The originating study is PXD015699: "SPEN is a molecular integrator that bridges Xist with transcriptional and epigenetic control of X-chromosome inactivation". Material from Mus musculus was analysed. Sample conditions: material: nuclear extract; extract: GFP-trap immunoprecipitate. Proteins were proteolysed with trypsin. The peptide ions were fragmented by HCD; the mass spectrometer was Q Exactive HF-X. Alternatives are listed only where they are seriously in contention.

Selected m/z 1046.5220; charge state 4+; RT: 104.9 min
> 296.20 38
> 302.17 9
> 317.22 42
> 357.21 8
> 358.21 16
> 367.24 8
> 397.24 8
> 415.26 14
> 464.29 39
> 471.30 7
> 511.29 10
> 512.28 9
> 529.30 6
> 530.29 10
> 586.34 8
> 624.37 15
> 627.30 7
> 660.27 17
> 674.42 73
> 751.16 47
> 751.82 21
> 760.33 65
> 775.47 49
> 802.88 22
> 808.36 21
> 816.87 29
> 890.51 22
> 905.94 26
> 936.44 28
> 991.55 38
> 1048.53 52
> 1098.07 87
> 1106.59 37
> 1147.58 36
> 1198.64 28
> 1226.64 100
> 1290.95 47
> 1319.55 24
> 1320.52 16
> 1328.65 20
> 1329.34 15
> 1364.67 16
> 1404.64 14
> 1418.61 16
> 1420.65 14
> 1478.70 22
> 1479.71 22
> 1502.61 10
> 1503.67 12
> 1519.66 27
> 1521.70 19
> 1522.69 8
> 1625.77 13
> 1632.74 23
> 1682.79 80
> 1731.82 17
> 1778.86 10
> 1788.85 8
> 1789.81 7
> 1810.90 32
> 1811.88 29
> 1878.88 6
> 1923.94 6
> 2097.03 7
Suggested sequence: LSITDNYGNHTGMDLVGTVVATIKGFNEEDTDTPLFIGK, probability 99%
Mods: none; Chemical formula: C184H288N46O63S; Calculated monoisotopic mass: 4182.0467 Da; Explained intensity: 74%; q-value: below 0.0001; Organism: Mus musculus; Order not shown by the fragments: L1-T4, N6-M13, A21-T22, P34-L35, I37-K39
Fragment ions:
317.22,y3
464.29,y4
674.42,y6
775.47,y7
890.51,y8
991.55,y9
1106.59,y10
1364.67,y12
1478.70,y13
1625.77,y14
1682.79,y15
1810.90,y16
905.94,y16^2+
1923.94,y17
1048.53,y19^2+
1098.07,y20^2+
1147.58,y21^2+
1226.64,y23^2+
415.26,b4
530.29,b5
1404.64,b13
1519.66,b14
760.33,b14^2+
1632.74,b15
816.87,b15^2+
1731.82,b16
1788.85,b17
296.20,b3-H2O
397.24,b4-H2O
512.28,b5-H2O
627.30,b6-NH3
1502.61,b14-NH3
751.82,b14-NH3^2+
808.36,b15-NH3^2+
936.44,b18-H2O^2+
302.17,int. SIT
358.21,int. PLF
471.30,int. PLFI
1479.71,y13 isotope